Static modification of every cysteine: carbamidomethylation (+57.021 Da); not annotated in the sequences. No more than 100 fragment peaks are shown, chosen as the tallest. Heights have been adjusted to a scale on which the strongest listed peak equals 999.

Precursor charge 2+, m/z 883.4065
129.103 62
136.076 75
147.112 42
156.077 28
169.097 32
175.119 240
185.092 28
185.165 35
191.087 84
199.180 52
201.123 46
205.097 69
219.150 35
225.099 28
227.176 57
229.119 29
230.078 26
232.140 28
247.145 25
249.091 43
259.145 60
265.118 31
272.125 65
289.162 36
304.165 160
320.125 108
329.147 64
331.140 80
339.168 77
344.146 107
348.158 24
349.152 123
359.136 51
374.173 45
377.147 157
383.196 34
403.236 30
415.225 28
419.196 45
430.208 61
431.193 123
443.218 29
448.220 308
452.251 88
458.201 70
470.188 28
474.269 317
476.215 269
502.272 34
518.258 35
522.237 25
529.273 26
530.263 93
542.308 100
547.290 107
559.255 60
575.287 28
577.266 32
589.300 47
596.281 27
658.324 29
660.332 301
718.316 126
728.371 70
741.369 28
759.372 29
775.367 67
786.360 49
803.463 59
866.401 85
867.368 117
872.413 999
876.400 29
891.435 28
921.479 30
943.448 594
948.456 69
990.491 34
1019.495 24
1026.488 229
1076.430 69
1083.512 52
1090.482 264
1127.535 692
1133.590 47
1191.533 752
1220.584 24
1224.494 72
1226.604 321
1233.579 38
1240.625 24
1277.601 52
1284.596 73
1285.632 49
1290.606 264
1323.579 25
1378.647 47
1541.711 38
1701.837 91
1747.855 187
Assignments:
872.413 y8
1191.533 y11
1127.535 y11-CH4SO
943.448 y9
1226.604 y12-CH4SO
474.269 y4
448.220 a5
660.332 y6
476.215 b5
1090.482 y10
1290.606 y12
175.119 y1
1026.488 y10-CH4SO
304.165 y2
377.147 int. GDGF
320.125 int. DGF
547.290 a6
458.201 b5-H2O
205.097 int. GF
775.367 y7
272.125 b3
329.147 b4
129.103 a2
589.300 y5
201.123 int. VT
419.196 int. DGFV
249.091 int. TM[Oxidation]
219.150 int. FV-CO
169.097 int. AP
403.236 y3
229.119 int. VE
759.372 b8-CH4SO
876.400 b9-H2O
658.324 b7-H2O
575.287 b6
470.188 int. PDADA
230.078 int. GDG
247.145 int. FV
348.158 int. VTM[Oxidation]
Likeliest peptide: VGDGFVTM[Oxidation]APDADAVER
Estimated confidence: confident, 99%
Runners-up: nothing close
Formula: C74H116N20O28S
Monoisotopic mass: 1764.7989 Da
Precursor error: -0.2 ppm
From protein: F420-dependent glucose-6-phosphate dehydrogenase (fgd4, A0ABY3YWL5)
Observed mass: 1764.798 Da
Residues the ladder does not order: V1-D3

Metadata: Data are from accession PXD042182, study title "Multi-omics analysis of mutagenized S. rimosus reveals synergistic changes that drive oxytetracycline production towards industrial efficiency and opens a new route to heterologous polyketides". Origin (species): Streptomyces rimosus subsp. rimosus. Multi-omics comparison of wild-type Streptomyces rimosus with a classical-mutagenesis oxytetracycline hyperproducer, and a derivative in which the oxytetracycline cluster was deleted, grown in mannitol minimal medium. Label-free proteomes were taken during the oxytetracycline production phase (24 h) in biological triplicates. The runs here are MaxQuant peak-list partitions that each contain spectra from all samples. Sample details: material: cells. Proteins were cut into peptides with trypsin. Instrument | Q Exactive HF. Processing: isotope clusters collapsed and converted to charge 1; other peaks left as measured.